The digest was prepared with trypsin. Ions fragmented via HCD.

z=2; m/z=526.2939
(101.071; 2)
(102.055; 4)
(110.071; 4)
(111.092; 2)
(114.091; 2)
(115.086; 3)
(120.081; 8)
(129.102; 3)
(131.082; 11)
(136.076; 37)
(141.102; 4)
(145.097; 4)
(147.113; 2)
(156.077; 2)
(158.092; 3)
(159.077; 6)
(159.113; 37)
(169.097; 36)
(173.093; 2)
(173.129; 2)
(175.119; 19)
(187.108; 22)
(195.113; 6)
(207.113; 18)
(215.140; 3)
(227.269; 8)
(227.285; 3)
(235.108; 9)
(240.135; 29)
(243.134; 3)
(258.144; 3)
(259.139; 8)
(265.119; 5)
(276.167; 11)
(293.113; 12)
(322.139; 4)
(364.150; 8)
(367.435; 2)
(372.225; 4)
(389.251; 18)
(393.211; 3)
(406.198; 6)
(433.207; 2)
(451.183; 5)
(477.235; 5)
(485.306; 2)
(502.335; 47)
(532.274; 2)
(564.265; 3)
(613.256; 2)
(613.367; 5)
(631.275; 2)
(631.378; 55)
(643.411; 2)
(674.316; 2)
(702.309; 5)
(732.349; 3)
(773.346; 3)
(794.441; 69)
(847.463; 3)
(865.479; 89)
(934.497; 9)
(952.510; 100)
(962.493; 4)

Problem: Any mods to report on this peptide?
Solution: Negative.

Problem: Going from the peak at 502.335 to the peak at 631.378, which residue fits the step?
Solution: That is a gap of 129.043, so it matches glutamate (E) (residue mass 129.043).

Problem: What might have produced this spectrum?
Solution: VSAYELITR
Estimated probability: 99%

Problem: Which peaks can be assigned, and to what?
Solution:
- imm. E, 102.055
- internal SA-CO, 131.082
- imm. Y, 136.076
- y1-NH3, 158.092
- internal SA, 159.077
- a2, 159.113
- b2-H2O, 169.097
- y1, 175.119
- b2, 187.108
- internal AY-CO, 207.113
- internal IT, 215.140
- internal AY, 235.108
- b3-H2O, 240.135
- internal EL, 243.134
- b3, 258.144
- y2-NH3, 259.139
- internal YE-CO, 265.119
- y2, 276.167
- internal YE, 293.113
- internal SAY, 322.139
- internal AYE, 364.150
- y3-NH3, 372.225
- y3, 389.251
- internal YEL, 406.198
- internal SAYE, 451.183
- internal AYEL, 477.235
- y4-NH3, 485.306
- y4, 502.335
- y5-H2O, 613.367
- y5, 631.378
- y6, 794.441
- y7-H2O, 847.463
- y7, 865.479
- y8-H2O, 934.497
- y8, 952.510
Another precursor seems to contribute: REEESAAAAEVEER (3+, m/z 525.92): y3 433.207, y4 532.274, b6 702.309, y6 732.349, b7 773.346